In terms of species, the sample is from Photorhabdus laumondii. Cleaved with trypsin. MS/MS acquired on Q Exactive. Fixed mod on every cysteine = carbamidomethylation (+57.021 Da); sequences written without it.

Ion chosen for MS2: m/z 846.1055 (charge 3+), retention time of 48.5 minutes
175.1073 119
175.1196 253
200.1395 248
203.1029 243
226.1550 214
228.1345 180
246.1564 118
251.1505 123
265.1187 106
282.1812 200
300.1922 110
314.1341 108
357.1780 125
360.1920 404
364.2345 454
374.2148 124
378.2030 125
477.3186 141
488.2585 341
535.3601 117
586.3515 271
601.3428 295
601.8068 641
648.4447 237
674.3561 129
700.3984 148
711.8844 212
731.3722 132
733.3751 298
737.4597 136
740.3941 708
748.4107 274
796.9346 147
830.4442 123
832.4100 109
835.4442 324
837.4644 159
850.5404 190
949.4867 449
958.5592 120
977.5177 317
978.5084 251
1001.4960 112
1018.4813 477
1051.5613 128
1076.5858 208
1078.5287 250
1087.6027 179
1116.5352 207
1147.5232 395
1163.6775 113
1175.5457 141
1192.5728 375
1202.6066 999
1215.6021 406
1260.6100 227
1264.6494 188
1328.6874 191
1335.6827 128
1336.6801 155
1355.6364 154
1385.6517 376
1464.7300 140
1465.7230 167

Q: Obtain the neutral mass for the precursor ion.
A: Subtract 1.00728 from the m/z and multiply the result by 3: 2535.295 Da.

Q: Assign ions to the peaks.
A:
- y1 +R, 175.1196
- y2 +A, 246.1564
- y3 +Q, 374.2148
- y4 +N, 488.2585
- y5 +L, 601.3428
- y6 +F, 748.4107
- y7 +S, 835.4442
- y8 +N, 949.4867
- y9 +E, 1078.5287
- y10 +N, 1192.5728
- y11 +Y, 1355.6364
- b2 +TT, 203.1029
- b7, 737.4597
- b8 +I, 850.5404
- y10-NH3, 1175.5457
- b11-H2O, 1163.6775
- a2, 175.1073
- int(PKPVL), 535.3601
- int(PKPVLI), 648.4447

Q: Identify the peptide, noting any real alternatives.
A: TTPKPVLITETYNENSFLNQAR, 99%
Likely also present: LLHIVDEATNPWGVK (2+, m/z 846.46): b3 364.2345, b4 477.3186, y9 1001.4960, y10 1116.5352, y11 1215.6021, y12 1328.6874